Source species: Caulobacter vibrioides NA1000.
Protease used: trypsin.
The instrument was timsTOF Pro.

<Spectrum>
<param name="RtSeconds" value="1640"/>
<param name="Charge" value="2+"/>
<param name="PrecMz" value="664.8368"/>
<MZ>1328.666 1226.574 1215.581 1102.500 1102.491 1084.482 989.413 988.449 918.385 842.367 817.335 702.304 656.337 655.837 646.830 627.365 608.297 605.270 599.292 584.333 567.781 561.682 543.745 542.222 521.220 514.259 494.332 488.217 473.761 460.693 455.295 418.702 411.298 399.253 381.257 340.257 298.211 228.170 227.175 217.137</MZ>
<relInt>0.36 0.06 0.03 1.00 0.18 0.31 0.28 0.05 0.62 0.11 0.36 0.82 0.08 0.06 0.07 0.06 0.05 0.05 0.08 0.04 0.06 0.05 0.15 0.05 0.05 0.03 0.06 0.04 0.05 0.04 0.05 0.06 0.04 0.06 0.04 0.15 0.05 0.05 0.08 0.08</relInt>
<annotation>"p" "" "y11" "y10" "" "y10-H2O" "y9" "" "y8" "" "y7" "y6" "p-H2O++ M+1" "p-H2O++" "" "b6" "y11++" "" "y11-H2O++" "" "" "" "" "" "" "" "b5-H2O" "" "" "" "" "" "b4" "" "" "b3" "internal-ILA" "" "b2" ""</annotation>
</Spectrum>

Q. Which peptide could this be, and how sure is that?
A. LILATDPDREGE
Estimated probability: 0.99

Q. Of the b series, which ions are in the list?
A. b2, b3, b4 and b6.

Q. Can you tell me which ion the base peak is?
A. At m/z 1102.500 the ion is y10, which denotes the last 10 residues (LATDPDREGE), charge 1+.

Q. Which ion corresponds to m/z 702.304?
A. The peak at m/z 702.304 comes from y6, that is, the last 6 residues (PDREGE), charge 1+.

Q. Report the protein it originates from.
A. DNA topoisomerase 1 (topA, A0A0H3CA12), residues 75 to 86.